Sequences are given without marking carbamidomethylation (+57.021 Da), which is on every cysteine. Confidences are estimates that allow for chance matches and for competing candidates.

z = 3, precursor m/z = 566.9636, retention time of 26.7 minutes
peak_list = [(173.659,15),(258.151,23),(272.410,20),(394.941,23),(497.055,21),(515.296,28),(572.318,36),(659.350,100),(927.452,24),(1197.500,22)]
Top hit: GKAEAGLQDGISGPATAR [weak]
Assigned peaks: 258.151 is y5++, 515.296 is y5, 572.318 is y6, 659.350 is y7, 927.452 is b10

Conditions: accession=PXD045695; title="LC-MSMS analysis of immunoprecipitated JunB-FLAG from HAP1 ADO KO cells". The sample is from Homo sapiens. Protease for the digest: trypsin. Acquisition details: instrument Orbitrap Eclipse, fragmentation HCD.